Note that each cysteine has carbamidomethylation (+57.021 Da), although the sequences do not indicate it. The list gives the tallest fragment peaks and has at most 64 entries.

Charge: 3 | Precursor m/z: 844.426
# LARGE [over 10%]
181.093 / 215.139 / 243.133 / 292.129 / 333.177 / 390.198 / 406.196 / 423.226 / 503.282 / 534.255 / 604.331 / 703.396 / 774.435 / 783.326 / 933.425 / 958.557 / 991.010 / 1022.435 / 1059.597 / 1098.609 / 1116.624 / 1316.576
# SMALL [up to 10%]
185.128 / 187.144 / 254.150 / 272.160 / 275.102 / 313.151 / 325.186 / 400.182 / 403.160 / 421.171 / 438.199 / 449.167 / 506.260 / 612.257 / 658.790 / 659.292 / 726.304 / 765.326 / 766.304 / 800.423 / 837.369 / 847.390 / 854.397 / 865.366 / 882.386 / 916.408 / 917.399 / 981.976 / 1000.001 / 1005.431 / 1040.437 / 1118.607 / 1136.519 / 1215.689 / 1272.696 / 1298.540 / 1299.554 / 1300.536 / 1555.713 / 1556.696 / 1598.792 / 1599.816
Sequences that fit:
1. IEYQPTNSPDNGVGTLAAVTIGGEK [99%]
Mods: none; Explained intensity: 79%; Bonds covered: 14 of 24; From protein: 5'-nucleotidase (SMACR_07282, A0A8S8ZLE5); Order taken from the database: I1-E2, P5-S8, P9-G12, L16-A17, G23-K25
Interpreted peaks: 185.128 = internal LA; 215.139 = a2; 243.133 = b2; 254.150 = internal GTL-H2O; 272.160 = internal GTL; 292.129 = internal YQ; 313.151 = internal PTN; 333.177 = y3; 390.198 = y4; 400.182 = internal PTNS; 403.160 = internal EYQ-H2O; 406.196 = b3; 421.171 = internal EYQ; 503.282 = y5; 506.260 = a4; 534.255 = b4; 604.331 = y6; 612.257 = internal PTNSPD; 703.396 = y7; 774.435 = y8; 916.408 = b8-NH3; 933.425 = b8; 958.557 = y10; 1059.597 = y11; 1098.609 = y12-H2O; 1116.624 = y12; 1215.689 = y13; 1299.554 = b12-NH3; 1316.576 = b12; 1555.713 = b15-H2O; 1556.696 = b15-NH3

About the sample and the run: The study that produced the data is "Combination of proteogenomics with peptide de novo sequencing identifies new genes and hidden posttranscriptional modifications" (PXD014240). Biological source: Sordaria macrospora. The sample: strain: R19027 (wild type); genotype: wild type; genome: PRJNA391581; material: mycelium; time: 7 days; medium: BMM liquid medium; method: trypsin digestion, pH 8. Protease used: trypsin.